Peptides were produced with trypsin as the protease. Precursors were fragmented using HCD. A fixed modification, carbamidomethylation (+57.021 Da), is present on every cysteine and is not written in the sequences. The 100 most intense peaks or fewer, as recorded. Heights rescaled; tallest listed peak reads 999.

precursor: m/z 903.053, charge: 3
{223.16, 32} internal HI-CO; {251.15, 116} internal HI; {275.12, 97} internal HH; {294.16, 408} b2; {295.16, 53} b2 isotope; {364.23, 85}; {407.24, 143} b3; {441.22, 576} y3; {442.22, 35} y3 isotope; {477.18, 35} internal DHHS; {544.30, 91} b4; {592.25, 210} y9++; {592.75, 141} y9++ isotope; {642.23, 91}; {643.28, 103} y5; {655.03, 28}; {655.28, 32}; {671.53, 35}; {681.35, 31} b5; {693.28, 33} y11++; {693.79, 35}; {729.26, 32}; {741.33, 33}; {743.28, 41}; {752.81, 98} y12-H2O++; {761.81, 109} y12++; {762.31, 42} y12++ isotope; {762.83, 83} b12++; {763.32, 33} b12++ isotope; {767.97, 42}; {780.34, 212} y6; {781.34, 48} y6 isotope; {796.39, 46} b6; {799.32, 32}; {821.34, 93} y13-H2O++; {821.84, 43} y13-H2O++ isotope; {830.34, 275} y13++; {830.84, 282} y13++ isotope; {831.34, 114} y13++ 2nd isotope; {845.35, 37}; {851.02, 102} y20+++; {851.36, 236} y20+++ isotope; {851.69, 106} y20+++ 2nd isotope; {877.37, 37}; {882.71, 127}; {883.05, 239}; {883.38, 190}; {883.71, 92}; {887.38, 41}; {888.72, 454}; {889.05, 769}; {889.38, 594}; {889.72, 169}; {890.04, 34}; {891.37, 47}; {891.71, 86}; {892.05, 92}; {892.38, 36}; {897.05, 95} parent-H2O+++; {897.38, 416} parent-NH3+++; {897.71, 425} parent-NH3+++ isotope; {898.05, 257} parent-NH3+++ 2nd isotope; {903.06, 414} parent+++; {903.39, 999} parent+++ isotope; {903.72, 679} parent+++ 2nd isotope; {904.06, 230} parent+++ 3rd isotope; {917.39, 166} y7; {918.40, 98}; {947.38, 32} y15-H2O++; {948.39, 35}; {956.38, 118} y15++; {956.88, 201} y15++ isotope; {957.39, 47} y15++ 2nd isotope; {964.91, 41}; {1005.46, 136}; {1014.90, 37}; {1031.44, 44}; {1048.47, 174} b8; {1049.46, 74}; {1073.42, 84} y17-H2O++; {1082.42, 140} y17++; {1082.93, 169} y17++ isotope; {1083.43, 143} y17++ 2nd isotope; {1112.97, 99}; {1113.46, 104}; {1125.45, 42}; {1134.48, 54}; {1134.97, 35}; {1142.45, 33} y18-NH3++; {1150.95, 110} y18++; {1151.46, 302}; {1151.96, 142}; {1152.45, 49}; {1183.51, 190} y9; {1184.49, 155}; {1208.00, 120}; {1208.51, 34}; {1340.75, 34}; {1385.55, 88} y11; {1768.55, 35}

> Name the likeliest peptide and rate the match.
[Carbamyl]-IHIHHDHDHHSDHEHHSDHER (0.99)